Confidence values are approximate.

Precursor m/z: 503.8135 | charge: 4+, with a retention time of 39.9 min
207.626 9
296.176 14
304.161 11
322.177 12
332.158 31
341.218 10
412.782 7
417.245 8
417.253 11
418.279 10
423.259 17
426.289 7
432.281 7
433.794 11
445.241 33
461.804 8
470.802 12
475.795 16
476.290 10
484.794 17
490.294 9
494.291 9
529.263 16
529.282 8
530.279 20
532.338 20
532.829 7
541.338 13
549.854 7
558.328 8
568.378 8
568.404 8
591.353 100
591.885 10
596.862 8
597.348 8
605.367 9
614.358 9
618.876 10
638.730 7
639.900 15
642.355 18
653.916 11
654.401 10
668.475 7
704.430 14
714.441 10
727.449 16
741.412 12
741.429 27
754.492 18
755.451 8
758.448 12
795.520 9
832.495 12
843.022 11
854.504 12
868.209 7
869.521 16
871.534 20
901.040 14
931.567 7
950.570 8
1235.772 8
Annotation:
  296.176 y5²⁺
  332.158 internal PAY
  341.218 internal VQL
  423.259 y3
  445.241 internal LPAY
  494.291 y4
  532.338 b10-H2O²⁺
  532.829 b10-NH3²⁺
  541.338 b10²⁺
  591.353 y5
  704.430 y6
  741.429 b7
  832.495 y7
  843.022 y15²⁺
  854.504 b8
  931.567 y8
Ranking:
* VLDSVARIVKVQLPAYLK | 99%
Formula: C94H162N24O24; Monoisotopic mass: 2011.2194 Da; Precursor mass error: +2.7 ppm; Intensity explained: 39%; Cleavages seen: 9 of 17; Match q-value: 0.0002; Protein: CDGSH iron-sulfur domain-containing protein 2 (Cisd2, Q9CQB5); Protein's organism: Mus musculus; Stretches of unproven order: V1-D3, S4-R7, V9-K10, Y16-K18

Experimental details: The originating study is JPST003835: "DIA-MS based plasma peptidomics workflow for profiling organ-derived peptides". The origin of the sample is Mus musculus. Experimental condition: material: kidney; extract: endogenous peptide extract. Measurement was carried out with no protease digestion. The measurements were made on timsTOF HT.